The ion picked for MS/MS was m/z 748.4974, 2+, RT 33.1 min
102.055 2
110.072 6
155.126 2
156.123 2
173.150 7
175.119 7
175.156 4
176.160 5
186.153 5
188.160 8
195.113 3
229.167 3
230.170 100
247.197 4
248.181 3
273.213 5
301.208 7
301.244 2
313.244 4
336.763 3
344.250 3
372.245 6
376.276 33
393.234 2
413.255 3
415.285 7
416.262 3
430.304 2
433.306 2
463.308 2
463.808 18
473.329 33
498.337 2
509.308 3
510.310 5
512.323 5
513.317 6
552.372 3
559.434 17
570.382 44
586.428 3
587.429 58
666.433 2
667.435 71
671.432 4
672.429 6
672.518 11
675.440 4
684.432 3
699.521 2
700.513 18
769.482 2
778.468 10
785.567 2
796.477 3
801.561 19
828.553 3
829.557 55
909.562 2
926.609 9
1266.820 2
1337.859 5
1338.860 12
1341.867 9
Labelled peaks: 376.28 -> y1 +K[TMT6plex], 473.33 -> y2 +P, 570.38 -> y3 +P, 667.44 -> y4 +P, 796.48 -> y5 +E, 909.56 -> y6 +I, 587.43 -> b1 +[TMT6plex]-K[TMT6plex], 700.51 -> b2 +I, 829.56 -> b3 +E, 926.61 -> b4 +P, 463.81 -> b4^2, 552.37 -> y3-18, 778.47 -> y5-18, 559.43 -> a1, 672.52 -> a2, 801.56 -> a3, 195.11 -> PP internal, 102.06 -> immonium E, 230.17 -> whole tag
ID: [TMT6plex]-K[TMT6plex]IEPPPK[TMT6plex] (near certain, 98%)
Precursor mass error: +4.0 ppm
Precursor neutral mass: 1494.980 Da
Residues whose order the peaks leave open: none

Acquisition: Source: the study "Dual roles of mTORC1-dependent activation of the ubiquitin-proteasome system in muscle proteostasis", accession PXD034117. The analysed material came from Mus musculus. Digestion of the proteins employed trypsin. What were the spectra measured on? Q Exactive HF.